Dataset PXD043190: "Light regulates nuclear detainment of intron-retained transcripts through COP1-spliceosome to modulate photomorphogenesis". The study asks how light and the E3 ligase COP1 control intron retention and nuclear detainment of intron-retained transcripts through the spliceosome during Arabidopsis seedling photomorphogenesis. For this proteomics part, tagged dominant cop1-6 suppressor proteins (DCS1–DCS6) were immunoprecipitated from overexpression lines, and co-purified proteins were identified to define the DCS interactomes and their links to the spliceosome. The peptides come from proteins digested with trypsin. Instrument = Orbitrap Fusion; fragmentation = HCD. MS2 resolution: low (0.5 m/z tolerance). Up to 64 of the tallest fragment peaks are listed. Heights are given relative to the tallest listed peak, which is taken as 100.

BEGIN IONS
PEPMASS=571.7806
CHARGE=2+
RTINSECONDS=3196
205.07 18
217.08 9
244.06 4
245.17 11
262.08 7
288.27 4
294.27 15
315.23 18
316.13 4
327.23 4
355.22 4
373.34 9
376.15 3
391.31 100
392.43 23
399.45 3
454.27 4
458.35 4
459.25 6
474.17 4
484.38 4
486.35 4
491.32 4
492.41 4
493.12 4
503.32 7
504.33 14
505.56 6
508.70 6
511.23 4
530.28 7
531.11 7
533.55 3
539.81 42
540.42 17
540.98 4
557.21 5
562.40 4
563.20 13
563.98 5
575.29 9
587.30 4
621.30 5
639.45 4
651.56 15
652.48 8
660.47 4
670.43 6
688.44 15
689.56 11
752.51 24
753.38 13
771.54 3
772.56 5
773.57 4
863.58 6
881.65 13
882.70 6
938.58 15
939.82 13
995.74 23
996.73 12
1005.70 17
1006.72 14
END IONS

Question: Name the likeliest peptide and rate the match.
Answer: M[Oxidation]GGETFLPFK
Reliability: secure

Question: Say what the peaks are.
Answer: y2 (294.27) | y4 (504.33) | y5 (651.56) | y7 (881.65) | y8 (938.58) | y9 (995.74) | b2 (205.07) | b3 (262.08) | b5 (492.41) | b6 (639.45) | y4-H2O (486.35) | y7-H2O (863.58) | b3-H2O (244.06) | b5-H2O (474.17) | b6-H2O (621.30) | y3-H2O or b4-H2O (373.34) | y3 or b4 (391.31) | y6 or b7 (752.51) | p-H2O^2+ (563.20) | y5 iso1 (652.48) | y7 iso1 (882.70) | y9 iso1 (996.73)

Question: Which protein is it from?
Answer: Serine--tRNA ligase, cytoplasmic (At5g27470, Q39230), residues 427 to 436 (other genes whose proteins hold it: 1).

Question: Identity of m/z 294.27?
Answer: m/z 294.27 is due to y2, that is, the last 2 residues (FK), charge 1+.